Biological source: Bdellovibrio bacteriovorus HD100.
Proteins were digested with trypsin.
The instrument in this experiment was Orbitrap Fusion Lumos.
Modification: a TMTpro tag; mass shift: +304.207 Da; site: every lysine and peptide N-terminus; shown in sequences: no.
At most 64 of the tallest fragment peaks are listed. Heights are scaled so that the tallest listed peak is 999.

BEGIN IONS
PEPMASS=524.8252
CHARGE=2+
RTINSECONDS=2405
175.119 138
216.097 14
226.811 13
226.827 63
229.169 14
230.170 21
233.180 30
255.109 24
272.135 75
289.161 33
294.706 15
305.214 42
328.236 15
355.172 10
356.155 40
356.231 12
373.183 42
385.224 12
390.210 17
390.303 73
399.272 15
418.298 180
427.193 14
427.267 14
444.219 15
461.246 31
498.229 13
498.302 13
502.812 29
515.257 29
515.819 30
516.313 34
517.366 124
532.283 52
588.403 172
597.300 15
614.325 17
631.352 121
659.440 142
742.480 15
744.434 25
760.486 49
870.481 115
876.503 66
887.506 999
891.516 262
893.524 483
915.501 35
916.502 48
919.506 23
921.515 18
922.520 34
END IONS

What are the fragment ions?
175.119 (y1); 289.161 (y2); 390.210 (y3); 461.246 (y4); 532.283 (y5); 631.352 (y6); 418.298 (b1); 517.366 (b2); 588.403 (b3); 659.440 (b4); 760.486 (b5); 272.135 (y2-NH3); 373.183 (y3-NH3); 444.219 (y4-NH3); 515.257 (y5-NH3); 614.325 (y6-NH3); 742.480 (b5-H2O); 390.303 (a1); 515.819 (precursor-H2O^2); 516.313 (precursor-NH3^2); 305.214 (tag ion)

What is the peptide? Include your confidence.
IVAATNR
P(correct): 99%
Other possibilities: none

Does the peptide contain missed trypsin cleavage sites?
The peptide contains none.